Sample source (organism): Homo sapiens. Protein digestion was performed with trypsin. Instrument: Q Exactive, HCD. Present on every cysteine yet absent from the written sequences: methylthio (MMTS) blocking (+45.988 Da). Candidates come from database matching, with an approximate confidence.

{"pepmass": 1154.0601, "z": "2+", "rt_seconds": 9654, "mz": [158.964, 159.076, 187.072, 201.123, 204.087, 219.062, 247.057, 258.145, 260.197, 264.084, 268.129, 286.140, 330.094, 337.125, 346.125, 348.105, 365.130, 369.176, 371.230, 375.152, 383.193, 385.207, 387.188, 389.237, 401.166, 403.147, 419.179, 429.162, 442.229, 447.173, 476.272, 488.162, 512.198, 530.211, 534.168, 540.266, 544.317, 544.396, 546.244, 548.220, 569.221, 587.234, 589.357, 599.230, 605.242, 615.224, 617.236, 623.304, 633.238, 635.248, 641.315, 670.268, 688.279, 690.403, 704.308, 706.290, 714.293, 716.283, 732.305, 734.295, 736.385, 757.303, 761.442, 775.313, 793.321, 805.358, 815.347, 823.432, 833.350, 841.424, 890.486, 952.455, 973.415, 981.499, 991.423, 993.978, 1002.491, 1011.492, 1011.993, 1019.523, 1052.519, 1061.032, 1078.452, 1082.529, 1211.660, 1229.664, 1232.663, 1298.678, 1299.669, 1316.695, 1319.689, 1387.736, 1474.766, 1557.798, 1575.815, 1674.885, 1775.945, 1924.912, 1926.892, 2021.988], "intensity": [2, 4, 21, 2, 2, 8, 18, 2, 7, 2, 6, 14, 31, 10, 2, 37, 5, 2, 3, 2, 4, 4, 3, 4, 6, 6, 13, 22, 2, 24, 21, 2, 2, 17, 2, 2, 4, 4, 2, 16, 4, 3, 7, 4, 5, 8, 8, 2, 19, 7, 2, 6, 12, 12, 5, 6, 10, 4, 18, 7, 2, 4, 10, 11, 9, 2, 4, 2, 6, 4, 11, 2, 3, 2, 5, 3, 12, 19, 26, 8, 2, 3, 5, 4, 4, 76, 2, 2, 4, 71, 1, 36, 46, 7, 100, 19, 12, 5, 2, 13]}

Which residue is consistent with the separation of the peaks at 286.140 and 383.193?
gap=97.053; residue=proline (P); residue mass=97.053

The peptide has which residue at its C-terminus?
Lysine, written K.

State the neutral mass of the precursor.
2306.106 Da; that is (m/z − 1.00728) times 2.

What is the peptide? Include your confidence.
GEVPCTVTSASPLEEATLSELK
P(correct): 99%

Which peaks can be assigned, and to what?
260.197 (y2), 389.237 (y3), 476.272 (y4), 589.357 (y5), 690.403 (y6), 761.442 (y7), 890.486 (y8), 1019.523 (y9), 1229.664 (y11), 1316.695 (y12), 1387.736 (y13), 1474.766 (y14), 1575.815 (y15), 1674.885 (y16), 1775.945 (y17), 1924.912 (y18), 2021.988 (y19), 1011.492 (y19^2+), 1061.032 (y20^2+), 187.072 (b2), 286.140 (b3), 383.193 (b4), 633.238 (b6), 732.305 (b7), 833.350 (b8), 991.423 (b10), 1078.452 (b11), 371.230 (y3-H2O), 1002.491 (y9-NH3), 1211.660 (y11-H2O), 1298.678 (y12-H2O), 1299.669 (y12-NH3), 1557.798 (y15-H2O), 1052.519 (y20-NH3^2+), 268.129 (b3-H2O), 615.224 (b6-H2O), 714.293 (b7-H2O), 815.347 (b8-H2O), 973.415 (b10-H2O), 159.076 (a2), 258.145 (a3), 605.242 (a6), 704.308 (a7), 805.358 (a8), 201.123 (internal TV), 219.062 (internal PC-CO), 247.057 (internal PC), 330.094 (internal PCT-H2O), 346.125 (internal VPC), 348.105 (internal PCT), 447.173 (internal VPCT), 540.266 (internal PLEEA), 548.220 (internal PCTVT), 641.315 (internal PLEEAT), 1011.993 (y19^2+ isotope)

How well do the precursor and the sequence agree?
The expected m/z is 1154.0584, making the error +1.5 ppm.

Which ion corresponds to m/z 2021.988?
mz=2021.988; ion=y19; description=the last 19 residues (PCTVTSASPLEEATLSELK), charge 1+

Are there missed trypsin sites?
It has none.